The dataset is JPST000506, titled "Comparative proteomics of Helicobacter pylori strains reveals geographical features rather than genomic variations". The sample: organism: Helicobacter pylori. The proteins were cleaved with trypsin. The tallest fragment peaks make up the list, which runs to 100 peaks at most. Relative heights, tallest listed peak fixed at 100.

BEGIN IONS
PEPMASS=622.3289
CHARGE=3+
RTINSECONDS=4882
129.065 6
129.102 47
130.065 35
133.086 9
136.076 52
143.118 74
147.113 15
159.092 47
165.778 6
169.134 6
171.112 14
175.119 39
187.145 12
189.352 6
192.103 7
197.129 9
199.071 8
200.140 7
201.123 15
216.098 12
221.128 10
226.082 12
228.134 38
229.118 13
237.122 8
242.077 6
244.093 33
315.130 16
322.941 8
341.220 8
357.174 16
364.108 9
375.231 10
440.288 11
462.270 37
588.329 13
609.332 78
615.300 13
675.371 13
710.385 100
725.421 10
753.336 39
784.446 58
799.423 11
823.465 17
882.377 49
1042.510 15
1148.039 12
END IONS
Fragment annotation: 175.119 y1 +R | 375.231 y3 +SL | 462.270 y4 +S | 609.332 y5 +F | 710.385 y6 +T | 823.465 y7 +I | 244.093 b2 +NE | 315.130 b3 +A | 1042.510 b9 | 226.082 b2-H2O | 216.098 a2
Candidate: NEAIKDLEEITFSSLR
Match confidence: 0.99
Modified residues: none
Calculated monoisotopic mass: 1863.9578 Da
Explained intensity: 34%
Bonds covered: 8 of 15
Observed mass: 1863.965 Da
Residues whose order the peaks leave open: N1-E2, I4-E9, S14-L15